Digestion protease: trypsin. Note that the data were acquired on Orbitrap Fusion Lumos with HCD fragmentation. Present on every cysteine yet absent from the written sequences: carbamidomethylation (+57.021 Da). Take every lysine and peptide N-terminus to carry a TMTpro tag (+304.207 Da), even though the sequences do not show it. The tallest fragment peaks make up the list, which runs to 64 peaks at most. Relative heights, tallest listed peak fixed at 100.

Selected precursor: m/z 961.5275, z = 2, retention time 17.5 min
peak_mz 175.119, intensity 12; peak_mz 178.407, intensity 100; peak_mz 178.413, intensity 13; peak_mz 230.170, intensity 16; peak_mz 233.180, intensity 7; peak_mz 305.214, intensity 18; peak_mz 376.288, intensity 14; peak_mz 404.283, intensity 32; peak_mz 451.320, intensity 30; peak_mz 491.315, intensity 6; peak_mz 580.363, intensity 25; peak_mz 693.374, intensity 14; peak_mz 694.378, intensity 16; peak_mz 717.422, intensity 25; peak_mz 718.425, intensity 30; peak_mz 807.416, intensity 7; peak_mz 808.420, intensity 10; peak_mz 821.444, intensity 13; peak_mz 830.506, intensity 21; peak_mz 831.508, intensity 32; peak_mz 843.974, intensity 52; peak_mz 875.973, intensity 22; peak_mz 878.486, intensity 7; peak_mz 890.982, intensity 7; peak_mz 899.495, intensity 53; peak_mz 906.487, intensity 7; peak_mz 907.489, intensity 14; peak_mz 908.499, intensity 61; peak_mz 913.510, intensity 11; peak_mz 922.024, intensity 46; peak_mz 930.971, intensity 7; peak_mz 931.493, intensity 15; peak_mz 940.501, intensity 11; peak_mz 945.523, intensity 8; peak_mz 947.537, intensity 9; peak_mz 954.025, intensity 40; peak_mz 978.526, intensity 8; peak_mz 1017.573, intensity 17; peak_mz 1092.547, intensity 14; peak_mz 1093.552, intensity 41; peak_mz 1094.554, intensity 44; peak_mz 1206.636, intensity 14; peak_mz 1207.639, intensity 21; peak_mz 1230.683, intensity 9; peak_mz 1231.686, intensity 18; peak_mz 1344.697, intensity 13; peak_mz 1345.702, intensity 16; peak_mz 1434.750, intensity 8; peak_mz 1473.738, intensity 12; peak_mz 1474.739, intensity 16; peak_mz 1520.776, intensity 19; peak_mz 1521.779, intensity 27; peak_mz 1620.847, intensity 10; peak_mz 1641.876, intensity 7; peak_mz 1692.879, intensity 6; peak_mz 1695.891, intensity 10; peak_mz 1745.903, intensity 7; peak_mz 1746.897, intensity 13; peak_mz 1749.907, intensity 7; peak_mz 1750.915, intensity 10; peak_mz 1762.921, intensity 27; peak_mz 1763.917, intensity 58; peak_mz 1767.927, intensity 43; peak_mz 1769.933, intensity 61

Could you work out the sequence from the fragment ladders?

Precursor neutral mass is 1921.040 Da (m/z 961.5275, charge state 2+).

y series read C-terminus first; origin at water plus a proton (19.018):
y1 451.320: +432.302 = K(+304.21)
y2 580.363: +129.043 = E
y3 717.422: +137.059 = H
y4 830.506: +113.084 = L/I
y(n) 1344.697: +514.191 = a gap of unknown composition
From the final y ion to the full peptide (MH+): 577.35 = a gap of unknown composition

The b series goes from the N-terminus, and its starting value is a proton (1.007):
b1 404.283: +403.276 = V with the terminal +304.21
b2 491.315: +87.032 = S
b4 693.374: +202.059 = tentatively A + M, or D + S, order unknown
b5 807.416: +114.042 = N
b6 906.487: +99.071 = V
b(n) 1092.547: +186.060 = tentatively W, or A + D, or E + G, order unknown

Joining the ladders at b 491.315 and y 1344.697: 87.04 = S
Joining the ladders at b 693.374 and y 1344.697: 115.02 = D

These singly charged ions give only part of the sequence: VSSDNV<186.060>LHEK. L stands for leucine or isoleucine, which have the same mass.

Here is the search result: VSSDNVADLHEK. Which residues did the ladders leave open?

186.060 = AD (calculated 186.064)
Total: 1921.040 Da calculated, 1921.040 Da from the precursor.

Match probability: 99%
Peak labels: 305.214: whole tag, 376.288: a1, 404.283: b1, 451.320: y1, 491.315: b2, 580.363: y2, 693.374: b4, 717.422: y3, 807.416: b5, 830.506: y4, 878.486: a6, 906.487: b6, 1092.547: b8, 1344.697: y9, 1345.702: y9 13C